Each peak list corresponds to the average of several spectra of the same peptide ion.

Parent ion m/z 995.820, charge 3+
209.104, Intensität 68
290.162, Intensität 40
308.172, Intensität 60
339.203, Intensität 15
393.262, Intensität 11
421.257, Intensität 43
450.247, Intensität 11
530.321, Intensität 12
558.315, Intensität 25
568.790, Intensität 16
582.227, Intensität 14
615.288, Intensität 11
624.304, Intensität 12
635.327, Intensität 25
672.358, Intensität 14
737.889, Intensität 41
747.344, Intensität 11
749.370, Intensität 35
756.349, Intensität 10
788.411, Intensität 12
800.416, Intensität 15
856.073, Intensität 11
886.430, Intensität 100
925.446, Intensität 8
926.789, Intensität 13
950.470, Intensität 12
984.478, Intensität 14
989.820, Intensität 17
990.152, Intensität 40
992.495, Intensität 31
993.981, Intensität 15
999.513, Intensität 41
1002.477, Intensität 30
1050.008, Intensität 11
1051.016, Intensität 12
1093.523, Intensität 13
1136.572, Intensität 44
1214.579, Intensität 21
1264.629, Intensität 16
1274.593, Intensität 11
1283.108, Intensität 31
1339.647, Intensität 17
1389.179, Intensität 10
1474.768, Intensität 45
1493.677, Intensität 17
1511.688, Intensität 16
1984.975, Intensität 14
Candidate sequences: {"HAVIHNQSN[+0.9840]GSTYTPLQHIHNGQGAFR": "high, 99%"}
Modifications: deamidation on N9
Elemental formula: C129H193N43O40
Theoretical neutral mass: 2984.4390 Da
Matched intensity: 91%
Bonds covered: 17 of 26
Protein match: 2-oxoglutarate dehydrogenase E1 component (sucA, P0AFG3)
Taxon: Escherichia coli
Residues the ladder does not order: H1-A2, G10-Y13, P15-L16, G22-Q23, G24-R27
Assignments:
209.104 b2
290.162 b3-H2O
308.172 b3
339.203 int. PLQ
393.262 a4
421.257 b4
450.247 y4
530.321 a5
558.315 b5
568.790 y10²⁺
615.288 b12-H2O²⁺
635.327 y6
672.358 b6
737.889 y13²⁺
747.344 b14-H2O²⁺
749.370 y7
756.349 b14²⁺
788.411 y14²⁺
800.416 b7
886.430 y8
925.446 b17²⁺
989.820 precursor-H2O³⁺
990.152 precursor-NH3³⁺
992.495 y18²⁺
993.981 b18²⁺
999.513 y9
1002.477 b9
1050.008 y19²⁺
1093.523 y20²⁺
1136.572 y10
1214.579 y22²⁺
1264.629 y11
1274.593 y23-NH3²⁺
1283.108 y23²⁺
1339.647 y24²⁺
1389.179 y25²⁺
1474.768 y13
1493.677 b14-H2O
1511.688 b14

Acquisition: The material is from Escherichia coli. Tandem mass spectra were obtained by HCD.